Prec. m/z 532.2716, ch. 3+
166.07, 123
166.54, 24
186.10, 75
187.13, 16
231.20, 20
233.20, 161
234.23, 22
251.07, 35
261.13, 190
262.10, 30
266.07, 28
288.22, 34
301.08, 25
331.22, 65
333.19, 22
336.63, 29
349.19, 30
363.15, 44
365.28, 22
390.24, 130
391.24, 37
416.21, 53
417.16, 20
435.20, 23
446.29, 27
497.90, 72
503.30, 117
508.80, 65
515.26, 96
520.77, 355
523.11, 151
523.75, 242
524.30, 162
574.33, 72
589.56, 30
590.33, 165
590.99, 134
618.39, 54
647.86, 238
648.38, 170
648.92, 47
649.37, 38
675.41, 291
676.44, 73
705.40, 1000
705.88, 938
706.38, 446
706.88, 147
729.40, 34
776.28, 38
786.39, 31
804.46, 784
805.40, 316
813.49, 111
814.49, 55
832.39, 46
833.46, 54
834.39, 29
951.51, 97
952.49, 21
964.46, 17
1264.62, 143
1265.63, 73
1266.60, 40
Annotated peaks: y2 +RR 331.22; y2++ 166.07; y3 +D 446.29; y6 +VLA 729.40; y6++ 365.28; y9++ +GVM 508.80; y10++ +Y 590.33; y11++ +D 647.86; y12++ +D 705.40; b2 +GK 186.10; b3 +D 301.08; b4 +D 416.21; b12 1264.62; b6-H2O 618.39; b4 13C 417.16; b12 13C 1265.63
Possible sequences:
1. GKDDYGVMVLADRR - 99%
Mods: none
Molecular formula: C67H111N21O22S
Calculated mass: 1593.7933 Da
Bond coverage: 7 of 13
Species: Saccharomyces cerevisiae
Precursor neutral mass: 1593.793 Da

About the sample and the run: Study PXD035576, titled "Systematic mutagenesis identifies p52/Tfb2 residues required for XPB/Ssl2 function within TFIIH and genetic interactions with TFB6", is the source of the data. The specimen is from Saccharomyces cerevisiae. Sample conditions: material: Rad3-protein A immunoprecipitate (TFIIH) from whole-cell extract; medium: CSM minus leucine; extract: IgG pull-down, TEV elution, trypsin digest. enzyme=trypsin. Instrument for these spectra: Orbitrap Eclipse. Fragment m/z values are accurate only to about 0.5.